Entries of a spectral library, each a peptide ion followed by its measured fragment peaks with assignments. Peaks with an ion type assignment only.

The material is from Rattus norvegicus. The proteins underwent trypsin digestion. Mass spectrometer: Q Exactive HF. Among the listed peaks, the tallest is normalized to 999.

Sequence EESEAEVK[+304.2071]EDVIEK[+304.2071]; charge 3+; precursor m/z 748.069
231.098	215	a2+
241.082	173	b2-H2O+
259.093	216	b2+
288.119	218	int SEA
305.215	406	tag ion
328.114	246	b3-H2O+
417.162	112	int ESEA
451.320	814	y1+
457.158	238	b4-H2O+
528.194	186	b5-H2O+
562.352	248	y2-H2O+
580.363	904	y2+
661.421	217	int EVK[+304.2071]
677.379	527	int K[+304.2071]ED
693.448	999	y3+
732.459	122	int AEVK[+304.2071]
776.448	438	int VK[+304.2071]ED
792.516	402	y4+
907.543	291	y5+
1036.592	233	y6+
1206.627	105	b8+
1468.889	588	y7+
1567.955	306	y8+
1697.000	249	y9+
1768.036	242	y10+
1984.112	111	y12+
Confidence: near certain, 99%

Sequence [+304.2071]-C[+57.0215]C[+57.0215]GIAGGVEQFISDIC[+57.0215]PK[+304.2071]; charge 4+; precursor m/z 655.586
120.081	123	immonium F
186.087	18	int AGG
201.123	27	int IS
214.119	18	int GGV
229.118	23	int VE
233.165	29	int FI-CO
240.098	43	int EQ-H2O
258.108	61	int EQ
261.160	19	int FI
276.134	21	int QF
298.140	19	int ISD-H2O
305.214	38	tag ion
316.150	29	int ISD
343.161	28	int GGVE
357.177	18	int VEQ
387.167	33	int EQF-H2O
405.177	28	int EQF
414.198	30	int GVEQ
451.320	203	y1+
465.245	62	b1+
548.373	999	y2+
625.276	81	b2+
682.297	564	b3+
690.393	16	y3-H2O+
691.377	17	y3-NH3+
708.404	271	y3+
767.386	174	a4+
795.381	369	b4+
821.489	32	y4+
866.418	243	b5+
923.439	134	b6+
936.514	27	y5+
980.461	300	b7+
1023.547	90	y6+
1051.536	40	a8+
1079.530	197	b8+
1136.632	28	y7+
1208.573	124	b9+
1318.619	18	b10-H2O+
1336.631	49	b10+
1483.700	148	b11+
Confidence: near certain, 99%